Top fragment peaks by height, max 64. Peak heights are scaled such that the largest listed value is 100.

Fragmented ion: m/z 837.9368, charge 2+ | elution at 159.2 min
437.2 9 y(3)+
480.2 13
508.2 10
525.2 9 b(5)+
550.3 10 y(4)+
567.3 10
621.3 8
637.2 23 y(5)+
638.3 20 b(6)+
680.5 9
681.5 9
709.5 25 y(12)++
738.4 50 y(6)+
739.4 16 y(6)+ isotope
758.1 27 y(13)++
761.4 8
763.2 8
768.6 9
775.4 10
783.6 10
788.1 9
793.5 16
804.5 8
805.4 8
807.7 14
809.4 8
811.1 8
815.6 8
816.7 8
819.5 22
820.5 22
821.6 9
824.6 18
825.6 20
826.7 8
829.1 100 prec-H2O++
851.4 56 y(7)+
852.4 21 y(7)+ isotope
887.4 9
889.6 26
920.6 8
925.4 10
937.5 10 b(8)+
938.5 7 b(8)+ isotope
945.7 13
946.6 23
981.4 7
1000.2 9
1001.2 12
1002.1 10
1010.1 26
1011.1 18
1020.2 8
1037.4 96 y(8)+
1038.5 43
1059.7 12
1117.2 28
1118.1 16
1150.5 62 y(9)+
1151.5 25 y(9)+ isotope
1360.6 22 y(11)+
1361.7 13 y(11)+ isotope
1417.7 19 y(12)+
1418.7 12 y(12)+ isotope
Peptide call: C(cam)PGPILWLTSLFDR (prob. 99%)
Elemental formula: C78H119N19O20S
Precursor mass error: -0.5 ppm
Observed mass: 1673.859 Da
Residues whose order the peaks leave open: P4-I5, F12-R14

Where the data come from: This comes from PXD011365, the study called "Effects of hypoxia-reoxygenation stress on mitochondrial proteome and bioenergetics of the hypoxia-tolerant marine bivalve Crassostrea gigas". This sample is of Magallana gigas origin. Sample details: material: gill mitochondria; extract: phosphoprotein-enriched mitochondrial proteins. Protein cleavage by trypsin. MS/MS fragmentation: CID. Fragment tolerance: 0.5 m/z.